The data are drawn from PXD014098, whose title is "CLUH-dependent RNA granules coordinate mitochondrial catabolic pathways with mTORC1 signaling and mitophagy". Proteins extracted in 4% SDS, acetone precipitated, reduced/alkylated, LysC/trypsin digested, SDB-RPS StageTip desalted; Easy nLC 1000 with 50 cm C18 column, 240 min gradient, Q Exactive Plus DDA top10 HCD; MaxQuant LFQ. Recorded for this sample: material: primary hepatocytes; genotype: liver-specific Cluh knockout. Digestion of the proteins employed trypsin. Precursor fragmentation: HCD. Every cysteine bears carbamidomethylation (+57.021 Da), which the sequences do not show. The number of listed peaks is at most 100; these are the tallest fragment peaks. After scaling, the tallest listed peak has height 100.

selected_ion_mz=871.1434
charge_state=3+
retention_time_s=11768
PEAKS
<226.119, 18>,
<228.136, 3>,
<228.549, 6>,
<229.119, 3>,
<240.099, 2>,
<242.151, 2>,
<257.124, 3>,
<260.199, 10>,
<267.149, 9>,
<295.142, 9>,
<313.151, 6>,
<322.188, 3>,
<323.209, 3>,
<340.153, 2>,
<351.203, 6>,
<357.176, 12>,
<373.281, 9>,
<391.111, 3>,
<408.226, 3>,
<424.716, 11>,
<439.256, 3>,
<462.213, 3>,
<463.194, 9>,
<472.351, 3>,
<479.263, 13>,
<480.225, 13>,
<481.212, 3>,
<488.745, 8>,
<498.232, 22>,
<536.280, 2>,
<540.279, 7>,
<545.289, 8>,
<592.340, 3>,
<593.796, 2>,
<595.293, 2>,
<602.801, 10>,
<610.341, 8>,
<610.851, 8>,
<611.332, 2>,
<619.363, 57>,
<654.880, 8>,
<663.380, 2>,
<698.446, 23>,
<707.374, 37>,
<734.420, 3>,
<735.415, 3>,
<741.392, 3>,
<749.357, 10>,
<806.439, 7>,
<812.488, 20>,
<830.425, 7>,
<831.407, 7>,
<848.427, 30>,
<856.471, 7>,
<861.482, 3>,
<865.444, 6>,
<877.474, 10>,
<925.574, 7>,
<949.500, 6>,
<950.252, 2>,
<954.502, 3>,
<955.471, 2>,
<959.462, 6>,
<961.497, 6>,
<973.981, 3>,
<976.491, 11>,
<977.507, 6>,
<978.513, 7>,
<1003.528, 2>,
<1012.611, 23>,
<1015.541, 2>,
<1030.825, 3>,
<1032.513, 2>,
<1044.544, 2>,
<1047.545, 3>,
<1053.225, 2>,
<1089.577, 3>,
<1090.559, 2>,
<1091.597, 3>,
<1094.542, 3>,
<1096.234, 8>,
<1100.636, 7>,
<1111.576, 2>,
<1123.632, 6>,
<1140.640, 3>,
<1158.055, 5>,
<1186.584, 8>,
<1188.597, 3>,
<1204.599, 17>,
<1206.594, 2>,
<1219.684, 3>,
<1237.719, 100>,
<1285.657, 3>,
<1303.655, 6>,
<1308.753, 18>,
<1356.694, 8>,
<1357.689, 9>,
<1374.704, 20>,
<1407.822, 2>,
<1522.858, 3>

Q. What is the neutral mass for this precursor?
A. The expression (m/z − 1.00728) × 3 evaluates to 2610.408 Da.

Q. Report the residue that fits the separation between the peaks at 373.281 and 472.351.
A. Peak-to-peak difference 99.070; matches valine (V), residue mass 99.068.

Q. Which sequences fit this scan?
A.
1. QQGPSPPGVQLDVAPQSLNPEVLLK (prob. 0.99)

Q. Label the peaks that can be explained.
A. 226.119 int(PQ), 228.136 int(VQ), 229.119 int(LD), 240.099 b2-NH3, 242.151 int(QL), 257.124 b2, 260.199 y2, 295.142 int(PQS-H2O), 313.151 int(PQS), 351.203 int(PPGV), 357.176 int(QLD), 373.281 y3, 439.256 int(PEVL), 472.351 y4, 479.263 int(PPGVQ), 480.225 b5-H2O, 498.232 b5, 540.279 int(PQSLN), 610.851 y11-NH3^2+, 619.363 y11^2+, 654.880 y12^2+, 698.446 y6, 749.357 b8, 812.488 y7, 830.425 b9-H2O, 831.407 b9-NH3, 848.427 b9, 925.574 y8, 959.462 b10-NH3, 976.491 b10, 1012.611 y9, 1089.577 b11, 1123.632 y10-NH3, 1186.584 b12-H2O, 1204.599 b12, 1237.719 y11, 1285.657 b13-H2O, 1303.655 b13, 1308.753 y12, 1356.694 b14-H2O, 1357.689 b14-NH3, 1374.704 b14, 1407.822 y13, 1522.858 y14

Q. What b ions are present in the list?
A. b2, b5, b8, b9, b10, b11, b12, b13 and b14.

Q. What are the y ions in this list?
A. y2, y3, y4, y6, y7, y8, y9, y11, y12, y13 and y14.

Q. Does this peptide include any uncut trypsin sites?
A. The peptide contains none.